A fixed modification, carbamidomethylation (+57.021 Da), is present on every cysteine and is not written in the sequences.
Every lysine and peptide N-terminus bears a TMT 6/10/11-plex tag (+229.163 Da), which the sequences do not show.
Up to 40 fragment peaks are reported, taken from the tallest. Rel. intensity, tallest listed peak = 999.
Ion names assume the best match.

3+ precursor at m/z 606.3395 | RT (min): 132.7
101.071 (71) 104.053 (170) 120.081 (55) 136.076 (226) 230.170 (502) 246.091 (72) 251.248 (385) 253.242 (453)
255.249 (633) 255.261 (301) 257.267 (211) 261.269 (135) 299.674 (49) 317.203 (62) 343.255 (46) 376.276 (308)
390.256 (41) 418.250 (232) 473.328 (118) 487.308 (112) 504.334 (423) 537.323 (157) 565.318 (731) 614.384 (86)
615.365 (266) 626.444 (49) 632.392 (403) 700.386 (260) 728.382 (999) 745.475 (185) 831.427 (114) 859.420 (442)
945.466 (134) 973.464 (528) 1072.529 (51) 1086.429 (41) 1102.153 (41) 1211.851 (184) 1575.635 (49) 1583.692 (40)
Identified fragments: 376.276 y1 +K | 504.334 y2 +Q | 632.392 y3 +Q | 745.475 y4 +L | 700.386 y9^2 | 317.203 b1 +S | 418.250 b2 +T | 565.318 b3 +F | 728.382 b4 +Y | 859.420 b5 +M | 973.464 b6 +N | 1072.529 b7 +V | 487.308 y2-NH3 | 614.384 y3-H2O | 615.365 y3-NH3 | 390.256 a2 | 537.323 a3 | 831.427 a5 | 945.466 a6 | 246.091 internal MN | 101.071 Imm-Q | 104.053 Imm-M | 120.081 Imm-F | 136.076 Imm-Y | 230.170 whole tag
Potential peptides: {"STFYMNVLQQK": "99%"}
Modifications: only the fixed ones | Intensity explained: 71% | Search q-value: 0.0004 | Protein: Coatomer subunit gamma (A0A3Q2E3N3) | Location: 407-417

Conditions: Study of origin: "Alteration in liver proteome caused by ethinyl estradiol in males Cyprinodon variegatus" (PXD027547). Origin (species): Cyprinodon variegatus. The sample was digested using trypsin. Instrument of acquisition: LTQ Orbitrap Elite.